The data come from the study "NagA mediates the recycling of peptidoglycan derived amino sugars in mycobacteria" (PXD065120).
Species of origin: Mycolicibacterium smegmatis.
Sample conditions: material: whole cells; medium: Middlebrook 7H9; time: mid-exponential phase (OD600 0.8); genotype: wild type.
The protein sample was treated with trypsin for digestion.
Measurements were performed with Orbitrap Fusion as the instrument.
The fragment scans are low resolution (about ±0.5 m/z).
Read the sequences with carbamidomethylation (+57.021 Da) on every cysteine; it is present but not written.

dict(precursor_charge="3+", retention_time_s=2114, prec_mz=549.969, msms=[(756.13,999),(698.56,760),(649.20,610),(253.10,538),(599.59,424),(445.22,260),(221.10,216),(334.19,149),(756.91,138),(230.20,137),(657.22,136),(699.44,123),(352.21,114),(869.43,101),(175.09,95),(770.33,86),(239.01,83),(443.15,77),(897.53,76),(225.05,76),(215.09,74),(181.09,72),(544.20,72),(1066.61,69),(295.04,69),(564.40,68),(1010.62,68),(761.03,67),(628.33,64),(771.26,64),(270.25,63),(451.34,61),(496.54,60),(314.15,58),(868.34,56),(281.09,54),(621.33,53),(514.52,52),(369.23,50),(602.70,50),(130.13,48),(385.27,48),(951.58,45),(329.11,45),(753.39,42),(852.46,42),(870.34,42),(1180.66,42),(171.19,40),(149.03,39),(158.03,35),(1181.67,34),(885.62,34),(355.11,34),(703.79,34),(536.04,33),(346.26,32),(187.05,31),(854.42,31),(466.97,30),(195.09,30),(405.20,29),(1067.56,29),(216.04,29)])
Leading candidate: HDVVAVLTRPDAAAGR
Estimated confidence: very strong
Not ruled out: none in contention
Chemical formula: C70H118N24O22 | Calculated monoisotopic mass: 1646.8853 Da | Share of listed intensity explained: 62% | Bond coverage: 8 of 15 | Measured neutral mass: 1646.885 Da | Stretches of unproven order: A5-V6, L7-R9, P10-D11, A12-G15
Peak identities: y1 +R 175.09 | y5 445.22 | y7 +PD 657.22 | y7^2 329.11 | y12^2 599.59 | y13^2 +V 649.20 | y14^2 +V 698.56 | y15^2 +D 756.13 | b2 +HD 253.10 | b3 +V 352.21 | b4 +V 451.34 | b6 +AV 621.33 | y1-NH3 158.03 | y2-NH3 215.09 | y12-NH3 1180.66 | b3-H2O 334.19 | a2 225.05 | y12-NH3+i 1181.67